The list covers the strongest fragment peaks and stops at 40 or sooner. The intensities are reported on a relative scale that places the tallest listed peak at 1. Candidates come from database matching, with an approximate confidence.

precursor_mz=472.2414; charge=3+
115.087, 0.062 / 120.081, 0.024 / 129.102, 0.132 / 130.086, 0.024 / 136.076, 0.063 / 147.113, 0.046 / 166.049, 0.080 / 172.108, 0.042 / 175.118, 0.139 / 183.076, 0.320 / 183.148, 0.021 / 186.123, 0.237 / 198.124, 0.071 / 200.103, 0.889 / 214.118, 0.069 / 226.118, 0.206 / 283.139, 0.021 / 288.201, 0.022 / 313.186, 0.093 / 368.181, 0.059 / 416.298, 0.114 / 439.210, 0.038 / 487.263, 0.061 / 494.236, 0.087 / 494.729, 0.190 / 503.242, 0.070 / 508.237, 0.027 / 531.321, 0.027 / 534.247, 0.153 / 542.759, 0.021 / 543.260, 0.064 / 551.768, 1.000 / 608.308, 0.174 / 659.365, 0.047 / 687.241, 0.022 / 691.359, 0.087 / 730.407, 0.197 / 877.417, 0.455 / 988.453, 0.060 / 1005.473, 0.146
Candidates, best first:
  AQLPQGEC(+57.02)DKLR (0.99)
PTMs: carbamidomethylation on C8 | Elemental formula: C58H99N19O20S | Calculated monoisotopic mass: 1413.7034 Da | Share of listed intensity explained: 78% | Cleavages seen: 9 of 11 | Taxon: Nasonia vitripennis
Assignments: 551.768 (y9²⁺), 200.103 (b2), 877.417 (y7), 183.076 (b2-NH3), 226.118 (PQ internal), 494.729 (y8-NH3²⁺), 608.308 (y10²⁺), 1005.473 (y8), 175.118 (y1), 416.298 (y3), 313.186 (b3), 494.236 (y8-H2O²⁺), 691.359 (y5), 198.124 (PQ-CO internal), 503.242 (y8²⁺), 543.260 (y9-NH3²⁺), 988.453 (y8-NH3), 368.181 (y9³⁺), 172.108 (a2), 439.210 (y7²⁺), 531.321 (y4), 288.201 (y2), 687.241 (PQGEC(+57.02)D internal), 542.759 (y9-H2O²⁺), 283.139 (PQG internal)

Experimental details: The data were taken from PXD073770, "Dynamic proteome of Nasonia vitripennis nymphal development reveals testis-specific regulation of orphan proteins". Organism of origin: Nasonia vitripennis. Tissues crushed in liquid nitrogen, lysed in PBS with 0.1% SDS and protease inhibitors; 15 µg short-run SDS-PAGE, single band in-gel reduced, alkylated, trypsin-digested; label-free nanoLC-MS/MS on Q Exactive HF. Digestion was done with trypsin. The instrument used was Q Exactive HF.